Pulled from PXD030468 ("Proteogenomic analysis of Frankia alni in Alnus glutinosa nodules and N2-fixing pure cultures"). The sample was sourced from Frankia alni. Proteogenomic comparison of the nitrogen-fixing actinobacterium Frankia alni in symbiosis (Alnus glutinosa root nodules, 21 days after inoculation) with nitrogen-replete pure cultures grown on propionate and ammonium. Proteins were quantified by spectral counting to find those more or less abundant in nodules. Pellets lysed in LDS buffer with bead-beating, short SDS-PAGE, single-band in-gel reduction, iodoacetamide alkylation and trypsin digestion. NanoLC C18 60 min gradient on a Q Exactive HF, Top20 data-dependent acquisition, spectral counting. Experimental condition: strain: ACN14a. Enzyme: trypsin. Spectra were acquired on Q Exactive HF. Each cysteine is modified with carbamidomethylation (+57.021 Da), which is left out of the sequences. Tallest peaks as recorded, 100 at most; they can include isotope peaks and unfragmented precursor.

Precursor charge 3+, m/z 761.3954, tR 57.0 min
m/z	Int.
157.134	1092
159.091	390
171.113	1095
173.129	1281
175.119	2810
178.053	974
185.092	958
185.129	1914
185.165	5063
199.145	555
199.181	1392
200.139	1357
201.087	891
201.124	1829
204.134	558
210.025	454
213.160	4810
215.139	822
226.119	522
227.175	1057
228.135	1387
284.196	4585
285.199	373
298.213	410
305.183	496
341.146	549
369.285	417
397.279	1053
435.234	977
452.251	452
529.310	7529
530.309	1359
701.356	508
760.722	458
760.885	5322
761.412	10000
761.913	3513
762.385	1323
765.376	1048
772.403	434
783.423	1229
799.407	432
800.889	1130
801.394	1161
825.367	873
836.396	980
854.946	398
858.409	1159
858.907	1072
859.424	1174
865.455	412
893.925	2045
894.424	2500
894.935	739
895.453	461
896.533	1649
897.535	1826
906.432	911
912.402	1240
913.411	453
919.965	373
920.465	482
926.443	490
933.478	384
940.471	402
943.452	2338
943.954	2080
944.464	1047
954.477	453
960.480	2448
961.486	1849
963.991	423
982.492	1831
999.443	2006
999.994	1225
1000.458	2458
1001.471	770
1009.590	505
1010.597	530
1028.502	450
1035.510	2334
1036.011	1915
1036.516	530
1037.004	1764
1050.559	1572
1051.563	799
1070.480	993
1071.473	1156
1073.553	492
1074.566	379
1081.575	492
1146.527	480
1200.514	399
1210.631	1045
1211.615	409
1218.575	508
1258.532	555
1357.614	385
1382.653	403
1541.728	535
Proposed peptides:
- VLALVADAFGDHLTSAGDPSAVR: almost certain
Mods: none | Precursor mass error: -2.6 ppm | Intensity explained: 49% | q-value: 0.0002 | Source protein: Zinc protease (FRAAL5752, Q0RDT2) | Protein positions: 246-268 | Protein's organism: Frankia alni | Measured neutral mass: 2281.164 Da | Residues the ladder does not order: V1-L2, G10-D11, G17-D18, P19-V22
Assignments:
y1: 175.119
y5: 529.310
y7: 701.356
y8: 772.403
y9: 859.424
y10: 960.480
y11: 1073.553
y12: 1210.631
y14: 1382.653
y15++: 765.376
y16++: 800.889
y17++: 858.409
y18++: 893.925
y19++: 943.452
y20++: 999.994
y21++: 1035.510
b2: 213.160
b3: 284.196
b4: 397.279
a2: 185.165
a4: 369.285
internal LA-CO: 157.134
internal VA: 171.113
internal PS: 185.092
internal LA: 185.129
internal LT: 215.139
internal LAL: 298.213
internal AGDP: 341.146
b3 iso1: 285.199
y5 iso1: 530.309
y16++ iso1: 801.394
y17++ iso1: 858.907
y18++ iso1: 894.424
y19++ iso1: 943.954
y19++ iso2: 944.464
y10 iso1: 961.486
y21++ iso1: 1036.011
y21++ iso2: 1036.516